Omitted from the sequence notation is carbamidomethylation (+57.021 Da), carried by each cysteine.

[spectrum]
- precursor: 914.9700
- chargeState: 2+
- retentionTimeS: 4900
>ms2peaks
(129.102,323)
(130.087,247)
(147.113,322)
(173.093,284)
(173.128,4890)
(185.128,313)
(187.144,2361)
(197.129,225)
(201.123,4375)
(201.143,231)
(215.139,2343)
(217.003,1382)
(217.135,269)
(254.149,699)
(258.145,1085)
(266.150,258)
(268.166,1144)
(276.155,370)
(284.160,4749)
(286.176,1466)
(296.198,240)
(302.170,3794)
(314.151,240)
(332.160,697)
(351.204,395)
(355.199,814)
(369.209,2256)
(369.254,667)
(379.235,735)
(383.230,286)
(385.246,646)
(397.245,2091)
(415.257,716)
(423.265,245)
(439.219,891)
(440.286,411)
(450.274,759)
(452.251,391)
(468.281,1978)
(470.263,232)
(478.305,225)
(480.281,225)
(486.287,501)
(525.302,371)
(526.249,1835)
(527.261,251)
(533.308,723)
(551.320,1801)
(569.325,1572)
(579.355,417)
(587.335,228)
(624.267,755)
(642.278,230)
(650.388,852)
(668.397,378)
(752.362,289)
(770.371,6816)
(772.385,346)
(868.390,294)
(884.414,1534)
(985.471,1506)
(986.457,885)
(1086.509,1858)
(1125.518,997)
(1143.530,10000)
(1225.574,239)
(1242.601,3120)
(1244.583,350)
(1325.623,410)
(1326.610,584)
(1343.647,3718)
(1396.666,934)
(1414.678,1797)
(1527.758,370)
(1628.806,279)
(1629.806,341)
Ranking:
1. TVTLATVGTTNPFSYEK (99%)
PTMs: none; Molecular formula: C82H129N19O28; Calculated monoisotopic mass: 1827.9254 Da; Order not shown by the fragments: T1-V2, P12-F13
Explained peaks:
y1-H2O	129.102
y1-NH3	130.087
y1	147.113
int. AT	173.093
a2	173.128
int. LA	185.128
int. TL-CO	187.144
int. TL-H2O	197.129
b2	201.123
int. TL	215.139
y2-H2O	258.145
int. TLA-H2O	268.166
y2	276.155
b3-H2O	284.160
int. TLA	286.176
b3	302.170
int. PFS-H2O	314.151
int. PFS	332.160
int. VTLA	385.246
b4-H2O	397.245
b4	415.257
y3	439.219
b5-H2O	468.281
b5	486.287
y4	526.249
b6-H2O	569.325
b6	587.335
int. PFSYE	624.267
b7-H2O	668.397
y6-H2O	752.362
y6	770.371
y7	884.414
y8	985.471
y9	1086.509
y10-H2O	1125.518
y10	1143.530
y11-NH3	1225.574
y11	1242.601
y12-H2O	1325.623
y12-NH3	1326.610
y12	1343.647
y13-H2O	1396.666
y13	1414.678
y14	1527.758
y15	1628.806
y15 iso1	1629.806

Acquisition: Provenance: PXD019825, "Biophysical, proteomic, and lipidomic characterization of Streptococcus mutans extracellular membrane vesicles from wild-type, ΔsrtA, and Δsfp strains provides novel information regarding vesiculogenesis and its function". The sample comes from Streptococcus mutans serotype C. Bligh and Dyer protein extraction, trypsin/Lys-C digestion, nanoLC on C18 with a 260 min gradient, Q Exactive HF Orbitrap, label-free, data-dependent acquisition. Sample details: material: cytoplasmic membrane; medium: Terleckyj defined medium; genotype: sfp deletion. Digest: trypsin. MS/MS acquired on Q Exactive HF.